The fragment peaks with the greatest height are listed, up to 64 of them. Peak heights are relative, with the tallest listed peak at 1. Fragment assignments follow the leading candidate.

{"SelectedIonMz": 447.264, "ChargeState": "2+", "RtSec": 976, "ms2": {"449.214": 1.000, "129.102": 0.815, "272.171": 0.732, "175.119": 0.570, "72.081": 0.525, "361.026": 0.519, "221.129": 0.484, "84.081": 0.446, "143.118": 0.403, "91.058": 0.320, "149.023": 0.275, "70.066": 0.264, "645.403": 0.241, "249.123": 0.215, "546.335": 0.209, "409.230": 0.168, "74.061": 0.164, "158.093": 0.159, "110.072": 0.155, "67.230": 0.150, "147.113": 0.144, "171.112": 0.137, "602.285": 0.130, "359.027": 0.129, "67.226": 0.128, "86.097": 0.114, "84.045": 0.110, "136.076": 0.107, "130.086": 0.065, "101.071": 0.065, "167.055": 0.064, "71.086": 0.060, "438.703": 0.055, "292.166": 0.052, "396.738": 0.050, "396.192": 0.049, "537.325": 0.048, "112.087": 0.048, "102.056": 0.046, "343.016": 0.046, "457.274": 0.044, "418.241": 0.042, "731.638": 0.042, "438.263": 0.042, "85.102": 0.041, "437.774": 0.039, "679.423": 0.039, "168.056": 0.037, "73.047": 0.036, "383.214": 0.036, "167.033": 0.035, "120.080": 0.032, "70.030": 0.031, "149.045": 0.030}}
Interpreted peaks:
mz,ion
147.113,y1 +K
418.241,y3 +DR
546.335,y4 +K
645.403,y5 +V
396.738,y6++ +F
249.123,b2 +TF
129.102,y1-H2O
130.086,y1-NH3
74.061,a1
221.129,a2
72.081,imm V
84.081,imm K-NH3
112.087,imm R-NH3
120.080,imm F
Possible sequences:
#1 TFVKDRK, 0.98
Modifications: none | Molecular formula: C40H68N12O11 | Order not fixed by the main ion series: D5-R6

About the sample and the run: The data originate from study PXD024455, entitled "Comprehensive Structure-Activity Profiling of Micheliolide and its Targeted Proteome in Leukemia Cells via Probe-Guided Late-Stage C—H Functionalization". The biological source of the sample is Homo sapiens. Sample details: strain: M9-ENL1; material: cell lysate; extract: neutravidin pull-down with biotinylated micheliolide probe. enzyme=trypsin. The spectra come from Q Exactive Plus, and fragmentation was by HCD.